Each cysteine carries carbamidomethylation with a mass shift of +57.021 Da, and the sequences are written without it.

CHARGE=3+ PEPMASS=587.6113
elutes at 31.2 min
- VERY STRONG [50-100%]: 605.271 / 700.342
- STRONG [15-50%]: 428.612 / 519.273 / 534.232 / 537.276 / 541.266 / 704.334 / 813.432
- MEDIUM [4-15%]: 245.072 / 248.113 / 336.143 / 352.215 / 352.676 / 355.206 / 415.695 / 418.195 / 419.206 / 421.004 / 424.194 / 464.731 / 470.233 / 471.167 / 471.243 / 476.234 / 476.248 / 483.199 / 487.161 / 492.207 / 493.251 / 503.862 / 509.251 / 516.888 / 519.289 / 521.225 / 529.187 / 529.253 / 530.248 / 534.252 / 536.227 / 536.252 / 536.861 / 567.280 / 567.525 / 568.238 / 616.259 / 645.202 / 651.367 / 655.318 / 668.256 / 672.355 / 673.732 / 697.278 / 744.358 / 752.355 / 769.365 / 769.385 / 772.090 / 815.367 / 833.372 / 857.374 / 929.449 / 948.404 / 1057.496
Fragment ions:
248.11 → b3-H2O
352.68 → y6²⁺
419.21 → y3
424.19 → b5
464.73 → b9²⁺
470.23 → y4-CH4SO
519.27 → b6-H2O
521.23 → internal YLDE
529.25 → b10²⁺
534.23 → y4
537.28 → b6
605.27 → y5
700.34 → b7
704.33 → y6
769.39 → y7-CH4SO
813.43 → b8
815.37 → y7-H2O
833.37 → y7
948.40 → y8
1057.50 → b10
Best hit: AHGGTLYLDEVADM(+15.99)PR
Conf.: very high
Chemical formula: C75H117N21O26S
Calculated mass: 1759.8199 Da
Intensity explained: 49%
Cleavages seen: 9 of 15
Taxon: Caulobacter vibrioides
Precursor neutral mass: 1759.812 Da

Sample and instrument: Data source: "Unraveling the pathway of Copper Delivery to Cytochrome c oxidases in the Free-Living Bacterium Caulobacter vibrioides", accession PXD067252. Sample organism: Caulobacter vibrioides NA1000. The sample: strain: NA1000; material: whole cells. Proteolysis was carried out with trypsin. The experiment used timsTOF Pro as its mass spectrometer.